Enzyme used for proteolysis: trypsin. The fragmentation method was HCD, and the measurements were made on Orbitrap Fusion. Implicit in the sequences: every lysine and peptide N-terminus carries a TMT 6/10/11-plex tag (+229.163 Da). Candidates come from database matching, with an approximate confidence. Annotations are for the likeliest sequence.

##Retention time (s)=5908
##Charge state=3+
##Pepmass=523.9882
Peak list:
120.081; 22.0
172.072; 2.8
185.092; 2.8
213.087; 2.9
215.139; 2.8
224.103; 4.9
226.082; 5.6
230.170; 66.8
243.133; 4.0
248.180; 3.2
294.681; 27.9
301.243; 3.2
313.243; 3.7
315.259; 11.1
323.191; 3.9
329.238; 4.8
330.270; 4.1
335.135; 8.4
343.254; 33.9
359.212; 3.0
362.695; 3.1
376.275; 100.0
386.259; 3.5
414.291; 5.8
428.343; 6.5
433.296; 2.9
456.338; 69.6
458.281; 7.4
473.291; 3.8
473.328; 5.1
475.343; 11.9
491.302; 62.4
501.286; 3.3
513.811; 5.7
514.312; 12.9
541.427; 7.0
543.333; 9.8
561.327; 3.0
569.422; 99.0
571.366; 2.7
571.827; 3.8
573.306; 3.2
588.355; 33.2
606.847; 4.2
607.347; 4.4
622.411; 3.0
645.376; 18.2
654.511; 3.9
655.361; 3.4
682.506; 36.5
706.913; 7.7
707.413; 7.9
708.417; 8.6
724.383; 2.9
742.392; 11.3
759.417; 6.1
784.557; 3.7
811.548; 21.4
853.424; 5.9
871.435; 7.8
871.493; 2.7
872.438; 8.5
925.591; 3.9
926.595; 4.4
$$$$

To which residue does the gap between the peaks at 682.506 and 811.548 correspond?
The separation is 129.042, consistent with glutamate (E) at residue mass 129.043.

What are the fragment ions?
376.275 [y1], 491.302 [y2], 588.355 [y3], 294.681 [y3 2+], 645.376 [y4], 323.191 [y4 2+], 759.417 [y5], 343.254 [b1], 456.338 [b2], 569.422 [b3], 682.506 [b4], 811.548 [b5], 925.591 [b6], 473.291 [y2-H2O], 742.392 [y5-NH3], 871.435 [y6-NH3], 315.259 [a1], 428.343 [a2], 541.427 [a3], 654.511 [a4], 172.072 [NG internal], 185.092 [PD-CO internal], 213.087 [PD internal], 215.139 [LE-CO internal], 243.133 [LE internal], 230.170 [whole tag], 872.438 [y6-NH3 M+1], 926.595 [b6 M+1]

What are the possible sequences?
LLLLENGPDK [90%]

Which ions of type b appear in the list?
b1, b2, b3, b4, b5 and b6.

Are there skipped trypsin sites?
No, none.

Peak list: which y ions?
y1, y2, y3, y4 and y5.

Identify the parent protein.
Spondin-1 (fat-spondin, Q7KN04), residues 603 to 612.